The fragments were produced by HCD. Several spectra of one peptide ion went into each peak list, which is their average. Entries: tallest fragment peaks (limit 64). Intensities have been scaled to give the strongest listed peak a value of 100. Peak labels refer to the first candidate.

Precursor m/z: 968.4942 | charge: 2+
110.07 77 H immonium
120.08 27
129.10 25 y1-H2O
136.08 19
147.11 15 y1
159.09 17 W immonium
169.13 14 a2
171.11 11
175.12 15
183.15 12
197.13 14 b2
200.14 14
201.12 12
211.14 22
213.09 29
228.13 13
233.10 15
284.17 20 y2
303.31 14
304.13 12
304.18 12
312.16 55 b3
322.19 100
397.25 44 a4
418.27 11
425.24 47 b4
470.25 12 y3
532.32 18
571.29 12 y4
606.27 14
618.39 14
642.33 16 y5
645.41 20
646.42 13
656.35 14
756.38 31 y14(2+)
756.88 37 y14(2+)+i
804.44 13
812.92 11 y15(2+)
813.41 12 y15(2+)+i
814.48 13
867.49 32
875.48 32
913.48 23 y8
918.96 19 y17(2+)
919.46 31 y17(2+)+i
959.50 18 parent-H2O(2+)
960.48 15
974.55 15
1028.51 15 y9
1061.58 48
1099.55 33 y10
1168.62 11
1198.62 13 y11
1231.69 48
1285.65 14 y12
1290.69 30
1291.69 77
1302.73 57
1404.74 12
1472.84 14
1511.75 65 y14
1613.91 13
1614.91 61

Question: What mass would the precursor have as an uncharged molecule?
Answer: Neutral mass: 1934.974 Da; formula: (m/z − 1.00728) × 2.

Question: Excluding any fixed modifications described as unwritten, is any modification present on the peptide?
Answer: The answer is no.

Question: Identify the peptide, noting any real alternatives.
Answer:
  VPDLPESVADATVATWHK [99%]